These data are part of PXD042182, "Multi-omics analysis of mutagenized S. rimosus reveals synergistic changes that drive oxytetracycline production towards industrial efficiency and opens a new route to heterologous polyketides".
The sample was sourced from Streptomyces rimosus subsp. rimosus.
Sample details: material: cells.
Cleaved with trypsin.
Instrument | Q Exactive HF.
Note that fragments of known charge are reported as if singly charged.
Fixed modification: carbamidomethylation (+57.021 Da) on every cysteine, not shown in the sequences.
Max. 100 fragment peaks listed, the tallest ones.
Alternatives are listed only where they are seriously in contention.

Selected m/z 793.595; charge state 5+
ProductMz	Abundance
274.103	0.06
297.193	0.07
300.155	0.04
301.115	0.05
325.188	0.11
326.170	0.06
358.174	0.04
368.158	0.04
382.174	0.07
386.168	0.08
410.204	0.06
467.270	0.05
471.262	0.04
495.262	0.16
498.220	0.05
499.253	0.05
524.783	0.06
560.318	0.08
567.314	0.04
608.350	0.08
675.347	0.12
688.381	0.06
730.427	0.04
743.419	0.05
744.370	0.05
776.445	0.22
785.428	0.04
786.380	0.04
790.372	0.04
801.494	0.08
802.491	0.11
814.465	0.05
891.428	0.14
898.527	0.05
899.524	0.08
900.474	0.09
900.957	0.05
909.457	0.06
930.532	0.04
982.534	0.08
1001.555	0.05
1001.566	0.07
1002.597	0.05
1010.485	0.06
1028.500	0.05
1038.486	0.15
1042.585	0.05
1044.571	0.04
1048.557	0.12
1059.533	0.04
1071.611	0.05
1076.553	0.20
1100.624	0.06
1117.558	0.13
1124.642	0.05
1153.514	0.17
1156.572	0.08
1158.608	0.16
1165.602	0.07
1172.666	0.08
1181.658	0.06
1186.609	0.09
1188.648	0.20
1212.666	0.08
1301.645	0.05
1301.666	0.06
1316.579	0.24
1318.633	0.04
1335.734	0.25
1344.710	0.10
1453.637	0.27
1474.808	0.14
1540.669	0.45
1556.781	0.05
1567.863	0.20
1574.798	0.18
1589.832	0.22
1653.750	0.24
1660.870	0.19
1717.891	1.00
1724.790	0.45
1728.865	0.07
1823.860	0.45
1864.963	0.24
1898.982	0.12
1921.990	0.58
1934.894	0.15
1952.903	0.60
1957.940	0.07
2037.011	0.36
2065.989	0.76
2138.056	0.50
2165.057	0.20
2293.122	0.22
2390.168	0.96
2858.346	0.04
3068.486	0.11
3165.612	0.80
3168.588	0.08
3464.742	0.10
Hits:
#1 GAGAELN(+0.98)GQPLRPGSPAPGAVLEVAISHYDFTDDEQKR, probability 0.95
Mods: deamidation on N7 | Formula: C172H267N49O59 | Theoretical neutral mass: 3962.9399 Da | Bond coverage: 23 of 37 | Protein: inositol-phosphate phosphatase (suhB1, A0ABY3YVV2) | Residues: 166-203
Assigned peaks: 300.155 internal-EVA, 301.115 internal-N(+0.98)GQ, 325.188 internal-PGAV, 358.174 a5, 368.158 b5-H2O, 386.168 b5, 410.204 internal-PGSPA, 471.262 a6, 499.253 b6, 560.318 y4, 567.314 internal-PGAVLE, 608.350 internal-PLRPGS, 675.347 y5, 790.372 y6, 891.428 y7, 1038.486 y8, 1117.558 y31+++, 1153.514 y9, 1165.602 b12, 1301.666 b14-H2O, 1316.579 y10, 1453.637 y11, 1540.669 y12, 1556.781 b17-H2O, 1574.798 b17, 1653.750 y13, 1724.790 y14, 1728.865 b19, 1823.860 y15, 1898.982 b21, 1934.894 y16-H2O, 1952.903 y16, 2065.989 y17, 2165.057 y18, 2293.122 y20, 2390.168 y21, 3165.612 y29